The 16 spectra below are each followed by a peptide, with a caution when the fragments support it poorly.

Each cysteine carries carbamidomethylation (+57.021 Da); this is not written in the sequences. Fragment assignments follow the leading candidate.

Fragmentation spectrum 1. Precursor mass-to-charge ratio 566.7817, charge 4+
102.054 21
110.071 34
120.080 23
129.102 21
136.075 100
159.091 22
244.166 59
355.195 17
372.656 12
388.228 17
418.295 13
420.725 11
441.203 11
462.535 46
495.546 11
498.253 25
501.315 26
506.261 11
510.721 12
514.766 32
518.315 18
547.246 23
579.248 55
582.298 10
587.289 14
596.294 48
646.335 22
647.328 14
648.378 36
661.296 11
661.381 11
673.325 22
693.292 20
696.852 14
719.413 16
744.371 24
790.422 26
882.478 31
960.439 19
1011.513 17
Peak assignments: {"102.054": "Imm-E", "110.071": "Imm-H", "120.080": "Imm-F", "129.102": "y1-H2O+", "136.075": "Imm-Y", "159.091": "Imm-W", "244.166": "y2+", "355.195": "y3-H2O+", "420.725": "b7++", "498.253": "b4+", "506.261": "b9-NH3++", "514.766": "b9++", "587.289": "b10-H2O++", "596.294": "b10++", "673.325": "y5+", "744.371": "y6+", "960.439": "y8+", "1011.513": "b9-NH3+"}
Top candidate: GRFHKVDSTYLSEANWEPK [high, 90%]

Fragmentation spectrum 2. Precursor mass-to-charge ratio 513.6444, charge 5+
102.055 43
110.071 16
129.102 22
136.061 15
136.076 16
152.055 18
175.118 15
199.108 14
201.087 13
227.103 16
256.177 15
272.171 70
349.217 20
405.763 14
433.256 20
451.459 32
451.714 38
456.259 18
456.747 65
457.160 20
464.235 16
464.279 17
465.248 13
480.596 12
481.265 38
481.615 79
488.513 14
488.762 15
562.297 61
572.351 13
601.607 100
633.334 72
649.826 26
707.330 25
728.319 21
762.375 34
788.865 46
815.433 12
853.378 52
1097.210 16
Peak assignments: {"102.055": "Imm-E", "110.071": "Imm-H", "129.102": "y1-H2O+", "136.076": "Imm-Y", "199.108": "int EP-CO", "201.087": "int EA", "227.103": "int EP", "433.256": "b3+", "456.259": "y7++", "562.297": "b4+", "601.607": "y14+++", "633.334": "b5+", "649.826": "y10++", "707.330": "y11++", "762.375": "b6+", "788.865": "y12++", "853.378": "y13++"}
Top candidate: RYLEAEPEYDEEEHREQITK [high, 90%]

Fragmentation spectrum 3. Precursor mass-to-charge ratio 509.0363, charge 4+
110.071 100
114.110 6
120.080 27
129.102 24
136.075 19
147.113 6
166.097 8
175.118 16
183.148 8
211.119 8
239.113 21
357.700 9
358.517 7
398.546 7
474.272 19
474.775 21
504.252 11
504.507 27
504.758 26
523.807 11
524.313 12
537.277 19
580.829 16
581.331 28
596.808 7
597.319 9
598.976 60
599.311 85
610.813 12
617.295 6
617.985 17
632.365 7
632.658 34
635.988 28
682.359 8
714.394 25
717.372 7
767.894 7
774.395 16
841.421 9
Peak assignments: {"110.071": "Imm-H", "120.080": "b2-NH3++", "129.102": "y1-H2O+", "147.113": "y1+", "474.272": "b8++", "474.775": "b8++ iso1", "523.807": "b9++", "524.313": "b9++ iso1", "580.829": "b10++", "717.372": "y6+", "774.395": "y7+"}
Top candidate: RVKHPSEIVNVGDEINVK [high, 90%]

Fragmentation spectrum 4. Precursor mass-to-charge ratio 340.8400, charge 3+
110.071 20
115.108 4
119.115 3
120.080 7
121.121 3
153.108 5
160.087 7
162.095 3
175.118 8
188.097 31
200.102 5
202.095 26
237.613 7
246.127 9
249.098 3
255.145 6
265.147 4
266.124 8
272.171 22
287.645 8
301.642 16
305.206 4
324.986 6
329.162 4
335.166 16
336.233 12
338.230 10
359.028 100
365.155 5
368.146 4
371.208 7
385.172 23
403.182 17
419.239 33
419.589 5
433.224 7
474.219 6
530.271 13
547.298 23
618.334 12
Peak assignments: {"110.071": "Imm-H", "120.080": "Imm-F", "175.118": "y1+", "200.102": "int AQ", "202.095": "b3++", "237.613": "b4++", "249.098": "b2-NH3+", "255.145": "y2-NH3+", "266.124": "b2+", "272.171": "y2+", "301.642": "b5++", "335.166": "p-NH3+++", "385.172": "b3-H2O+", "403.182": "b3+", "419.239": "y3+", "474.219": "b4+", "530.271": "y4-NH3+", "547.298": "y4+", "618.334": "y5+"}
Top candidate: HQHAQFPR [high, 90%]

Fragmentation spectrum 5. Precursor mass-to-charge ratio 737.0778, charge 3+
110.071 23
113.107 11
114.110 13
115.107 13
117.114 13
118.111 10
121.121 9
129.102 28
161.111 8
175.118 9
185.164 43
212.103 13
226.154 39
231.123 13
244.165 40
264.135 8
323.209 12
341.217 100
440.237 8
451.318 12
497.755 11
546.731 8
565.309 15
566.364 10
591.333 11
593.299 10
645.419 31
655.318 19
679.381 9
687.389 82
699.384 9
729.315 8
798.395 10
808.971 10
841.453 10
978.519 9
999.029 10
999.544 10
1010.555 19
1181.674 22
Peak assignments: {"110.071": "Imm-H", "129.102": "y1-H2O+", "185.164": "a2+", "226.154": "y2-H2O+", "244.165": "y2+", "323.209": "y3-H2O+", "341.217": "y3+", "565.309": "a5+", "566.364": "y5+", "591.333": "y10++", "593.299": "b5+", "699.384": "y18+++", "808.971": "y14++", "999.029": "y17++", "1010.555": "b9-H2O+", "1181.674": "y10+"}
Top candidate: LVDQHLGKHPNFEKPKPPK [high, 90%]

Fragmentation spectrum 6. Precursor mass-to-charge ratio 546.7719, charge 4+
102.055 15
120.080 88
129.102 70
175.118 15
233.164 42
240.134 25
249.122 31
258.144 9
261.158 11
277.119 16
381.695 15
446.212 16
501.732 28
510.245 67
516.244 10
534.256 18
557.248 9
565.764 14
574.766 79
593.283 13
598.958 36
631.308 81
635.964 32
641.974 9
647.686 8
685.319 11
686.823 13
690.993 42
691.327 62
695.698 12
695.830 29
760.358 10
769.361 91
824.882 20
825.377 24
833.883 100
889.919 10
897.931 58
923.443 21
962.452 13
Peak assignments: {"102.055": "Imm-E", "120.080": "Imm-F", "175.118": "y1+", "233.164": "a2+", "240.134": "int EK-H2O", "249.122": "int FE-CO", "258.144": "int EK", "261.158": "b2+", "277.119": "int FE", "381.695": "y6++", "446.212": "y7++", "501.732": "y8-NH3++", "510.245": "y8++", "534.256": "int FEKE", "565.764": "y9-H2O++", "574.766": "y9++", "598.958": "y14+++", "631.308": "y10++", "641.974": "y15+++", "686.823": "y11-H2O++", "690.993": "y16+++", "691.327": "y16+++ iso1", "695.830": "y11++", "769.361": "y12++", "824.882": "y13-H2O++", "825.377": "y13-NH3++", "833.883": "y13++", "897.931": "y14++", "923.443": "b7+", "962.452": "y15++"}
Top candidate: IFEKEFELEQENTESRR [very high, 99%]

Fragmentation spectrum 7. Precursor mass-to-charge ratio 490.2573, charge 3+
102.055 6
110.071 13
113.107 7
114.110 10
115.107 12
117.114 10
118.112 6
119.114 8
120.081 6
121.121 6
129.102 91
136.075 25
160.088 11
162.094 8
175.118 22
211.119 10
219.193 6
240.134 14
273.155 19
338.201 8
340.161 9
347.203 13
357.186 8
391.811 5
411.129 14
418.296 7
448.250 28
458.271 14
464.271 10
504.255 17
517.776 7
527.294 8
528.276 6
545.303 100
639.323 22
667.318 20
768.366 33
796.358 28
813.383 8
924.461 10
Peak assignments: {"102.055": "Imm-E", "120.081": "Imm-F", "136.075": "Imm-Y", "175.118": "y1+", "211.119": "b2-NH3+", "273.155": "y5++", "340.161": "b3-NH3+", "347.203": "y3+", "357.186": "b3+", "448.250": "y4+", "504.255": "b4+", "527.294": "y5-H2O+", "528.276": "y5-NH3+", "545.303": "y5+", "639.323": "a5+", "667.318": "b5+", "768.366": "a6+", "796.358": "b6+", "924.461": "b7+"}
Top candidate: AREFYEKPTTAR [very high, 99%]

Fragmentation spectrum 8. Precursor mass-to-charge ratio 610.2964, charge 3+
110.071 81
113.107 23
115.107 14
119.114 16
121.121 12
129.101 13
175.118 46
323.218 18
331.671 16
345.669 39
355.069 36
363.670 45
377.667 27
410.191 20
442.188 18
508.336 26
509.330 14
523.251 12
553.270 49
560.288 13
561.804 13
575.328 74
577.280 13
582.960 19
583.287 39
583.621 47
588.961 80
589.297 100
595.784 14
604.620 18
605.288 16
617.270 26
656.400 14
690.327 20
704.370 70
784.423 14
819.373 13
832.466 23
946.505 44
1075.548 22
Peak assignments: {"110.071": "Imm-H", "175.118": "y1+", "377.667": "b6++", "442.188": "b7++", "553.270": "b5-CH4SO+", "575.328": "y4+", "588.961": "p-CH4SO+++", "589.297": "p-CH4SO+++ iso1", "604.620": "p-NH3+++", "617.270": "b5+", "690.327": "b6-CH4SO+", "704.370": "y5+", "819.373": "b13-NH3++", "832.466": "y6+", "946.505": "y7+", "1075.548": "y8+"}
Top candidate: RSPM(ox)EHENKEWTLR [very high, 98%]

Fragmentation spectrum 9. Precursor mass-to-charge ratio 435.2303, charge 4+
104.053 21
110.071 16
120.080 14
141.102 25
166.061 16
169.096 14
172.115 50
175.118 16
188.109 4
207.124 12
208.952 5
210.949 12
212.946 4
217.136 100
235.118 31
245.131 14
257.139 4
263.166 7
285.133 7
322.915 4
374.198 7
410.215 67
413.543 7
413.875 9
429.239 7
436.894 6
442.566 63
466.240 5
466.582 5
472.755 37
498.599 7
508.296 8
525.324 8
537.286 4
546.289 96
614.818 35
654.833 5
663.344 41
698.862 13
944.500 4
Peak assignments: {"104.053": "Imm-M", "110.071": "Imm-H", "120.080": "Imm-F", "141.102": "int PA-CO", "169.096": "int PA", "175.118": "y1+", "207.124": "int PH-CO", "217.136": "a2+", "235.118": "int PH", "245.131": "b2+", "257.139": "int HF-CO", "263.166": "y4++", "285.133": "int HF", "374.198": "y13++++", "410.215": "y10+++", "429.239": "y7++", "442.566": "y11+++", "466.240": "y12+++", "472.755": "y8++", "498.599": "y13+++", "508.296": "y4-NH3+", "525.324": "y4+", "537.286": "y9-H2O++", "546.289": "y9++", "614.818": "y10++", "654.833": "y11-NH3++", "663.344": "y11++", "698.862": "y12++", "944.500": "y8+"}
Top candidate: MLPAPHFSAFNPPRR [very high, 99%]

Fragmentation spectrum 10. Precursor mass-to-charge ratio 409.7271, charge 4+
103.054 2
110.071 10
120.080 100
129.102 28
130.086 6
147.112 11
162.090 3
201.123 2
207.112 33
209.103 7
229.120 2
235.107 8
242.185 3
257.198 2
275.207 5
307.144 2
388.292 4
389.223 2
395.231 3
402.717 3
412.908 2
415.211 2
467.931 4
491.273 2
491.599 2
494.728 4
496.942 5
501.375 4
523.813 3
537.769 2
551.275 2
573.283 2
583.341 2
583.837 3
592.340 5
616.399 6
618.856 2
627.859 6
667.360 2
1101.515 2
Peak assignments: {"110.071": "Imm-H", "120.080": "Imm-F", "129.102": "y1-H2O+", "130.086": "y1-NH3+", "147.112": "y1+", "207.112": "a2+", "209.103": "int AH", "235.107": "b2+", "242.185": "int IK", "257.198": "y2-H2O+", "275.207": "y2+", "388.292": "y3+", "395.231": "y10+++", "467.931": "y12+++", "496.942": "y13+++", "501.375": "y4+", "523.813": "y9++", "583.341": "y10-H2O++", "592.340": "y10++", "616.399": "y5+", "618.856": "y11-H2O++", "627.859": "y11++"}
Top candidate: FSFAHTSNKDIIKK [very high, 99%]

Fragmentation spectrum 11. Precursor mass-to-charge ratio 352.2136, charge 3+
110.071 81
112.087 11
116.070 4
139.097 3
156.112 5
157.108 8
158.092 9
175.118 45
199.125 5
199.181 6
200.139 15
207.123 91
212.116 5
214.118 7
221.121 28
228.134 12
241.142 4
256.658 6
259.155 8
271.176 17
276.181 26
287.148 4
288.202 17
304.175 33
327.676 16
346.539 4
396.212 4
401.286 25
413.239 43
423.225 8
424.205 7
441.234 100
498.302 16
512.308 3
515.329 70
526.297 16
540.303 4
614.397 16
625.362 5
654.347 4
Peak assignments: {"110.071": "Imm-H", "112.087": "Imm-R-NH3", "157.108": "y1-H2O+", "158.092": "y1-NH3+", "175.118": "y1+", "200.139": "int NL-CO", "212.116": "b3-H2O++", "214.118": "int VN", "221.121": "b3++", "228.134": "int NL", "271.176": "y2-NH3+", "276.181": "a2+", "287.148": "b2-NH3+", "288.202": "y2+", "304.175": "b2+", "327.676": "b5++", "346.539": "p-NH3+++", "401.286": "y3+", "413.239": "a3+", "423.225": "b3-H2O+", "424.205": "b3-NH3+", "441.234": "b3+", "498.302": "y4-NH3+", "512.308": "a4+", "515.329": "y4+", "540.303": "b4+", "614.397": "y5+", "654.347": "b5+"}
Top candidate: RFHVNLLR [very high, 99%]

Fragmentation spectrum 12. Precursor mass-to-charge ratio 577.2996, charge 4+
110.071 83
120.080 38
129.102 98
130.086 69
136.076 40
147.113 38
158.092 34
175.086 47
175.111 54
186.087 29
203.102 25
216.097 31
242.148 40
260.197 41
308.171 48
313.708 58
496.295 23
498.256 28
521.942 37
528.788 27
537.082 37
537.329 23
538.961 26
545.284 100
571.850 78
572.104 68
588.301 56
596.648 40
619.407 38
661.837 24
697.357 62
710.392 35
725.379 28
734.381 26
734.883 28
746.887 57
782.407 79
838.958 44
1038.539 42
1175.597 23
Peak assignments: {"110.071": "Imm-H", "120.080": "Imm-F", "158.092": "y1-NH3+", "203.102": "b2+", "242.148": "int AVA", "496.295": "y4+", "498.256": "y14+++", "521.942": "y15+++", "588.301": "y11++", "661.837": "y12++", "697.357": "y13++", "746.887": "y14++", "782.407": "y15++", "838.958": "y16++", "1038.539": "y10+", "1175.597": "y11+"}
Top candidate: TTNANQLAVAFHNGGSNIHIAR [high, 90%]

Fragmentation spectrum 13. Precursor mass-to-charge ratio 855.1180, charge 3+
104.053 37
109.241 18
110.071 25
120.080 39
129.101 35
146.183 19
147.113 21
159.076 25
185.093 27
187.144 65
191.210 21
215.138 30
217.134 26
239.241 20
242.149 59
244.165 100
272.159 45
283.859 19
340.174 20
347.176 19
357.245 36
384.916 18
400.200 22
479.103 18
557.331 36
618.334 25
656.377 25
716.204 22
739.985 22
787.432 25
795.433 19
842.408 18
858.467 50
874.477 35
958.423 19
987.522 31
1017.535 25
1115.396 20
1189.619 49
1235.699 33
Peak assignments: {"104.053": "Imm-M", "120.080": "Imm-F", "129.101": "y1-H2O+", "147.113": "y1+", "159.076": "b2+", "187.144": "int IT-CO", "215.138": "int IT", "242.149": "int LQ", "244.165": "y2+", "272.159": "b3+", "357.245": "y3+", "557.331": "y5+", "618.334": "b6+", "787.432": "y7+", "858.467": "y8+", "987.522": "y9+", "1017.535": "b11+", "1189.619": "y11+"}
Top candidate: SALQFAASIAGLMITTEAMVAELPK [very high, 99%]

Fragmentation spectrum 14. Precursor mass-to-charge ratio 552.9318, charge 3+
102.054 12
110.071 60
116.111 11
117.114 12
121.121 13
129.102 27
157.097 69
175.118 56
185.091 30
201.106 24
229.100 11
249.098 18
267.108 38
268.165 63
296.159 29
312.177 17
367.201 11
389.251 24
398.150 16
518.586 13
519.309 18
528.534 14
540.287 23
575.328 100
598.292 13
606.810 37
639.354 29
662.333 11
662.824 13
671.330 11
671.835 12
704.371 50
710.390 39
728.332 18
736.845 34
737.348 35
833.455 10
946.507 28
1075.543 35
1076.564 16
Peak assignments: {"102.054": "Imm-E", "110.071": "Imm-H", "157.097": "a2+", "175.118": "y1+", "185.091": "b2+", "201.106": "int PM-CO", "229.100": "int PM", "249.098": "int EH-H2O", "267.108": "int EH", "389.251": "y3+", "398.150": "int MEH", "575.328": "y4+", "598.292": "y9-NH3++", "606.810": "y9++", "662.333": "y10-H2O++", "662.824": "y10-NH3++", "671.330": "y10++", "671.835": "y10++ iso1", "704.371": "y5+", "728.332": "y11-NH3++", "736.845": "y11++", "737.348": "y11++ iso1", "946.507": "y7+", "1075.543": "y8+"}
Top candidate: SPMEHENKEWTLR [very high, 99%]

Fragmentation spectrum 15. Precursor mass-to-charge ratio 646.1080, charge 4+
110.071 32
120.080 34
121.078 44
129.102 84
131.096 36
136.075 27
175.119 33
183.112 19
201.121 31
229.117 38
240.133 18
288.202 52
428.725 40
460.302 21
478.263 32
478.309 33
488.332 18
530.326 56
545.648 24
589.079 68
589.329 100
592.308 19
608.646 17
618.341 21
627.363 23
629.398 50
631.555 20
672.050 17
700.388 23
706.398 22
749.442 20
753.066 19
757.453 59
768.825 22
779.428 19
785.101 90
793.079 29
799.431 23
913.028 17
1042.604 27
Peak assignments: {"110.071": "Imm-H", "175.119": "y1+", "201.121": "a2+", "229.117": "b2+", "288.202": "y2+", "530.326": "y4+", "545.648": "y14+++", "589.079": "y20++++", "589.329": "y20++++ iso1", "592.308": "b10++", "629.398": "y5+", "672.050": "y17+++", "749.442": "y13++", "757.453": "y6+", "785.101": "y20+++", "1042.604": "y9+"}
Top candidate: IDPNKHLEHVVEKDGIQVIELR [very high, 99%]

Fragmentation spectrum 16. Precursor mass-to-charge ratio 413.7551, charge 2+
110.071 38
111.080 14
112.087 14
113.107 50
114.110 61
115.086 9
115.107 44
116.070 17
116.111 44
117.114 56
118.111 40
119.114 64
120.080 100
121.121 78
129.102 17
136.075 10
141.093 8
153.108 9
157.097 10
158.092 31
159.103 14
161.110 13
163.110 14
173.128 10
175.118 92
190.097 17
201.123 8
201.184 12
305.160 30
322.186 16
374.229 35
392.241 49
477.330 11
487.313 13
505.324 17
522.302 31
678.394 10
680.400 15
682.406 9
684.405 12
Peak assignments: no assignments
Top candidate: unknown

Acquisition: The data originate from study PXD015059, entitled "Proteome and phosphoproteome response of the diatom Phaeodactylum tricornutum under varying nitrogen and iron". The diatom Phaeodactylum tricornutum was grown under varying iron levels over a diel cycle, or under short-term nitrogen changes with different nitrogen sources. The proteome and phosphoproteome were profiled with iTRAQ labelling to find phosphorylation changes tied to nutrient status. Recorded for this sample: organism: Phaeodactylum tricornutum; material: cells. Protease: trypsin. Acquisition instrument: LTQ Orbitrap Velos.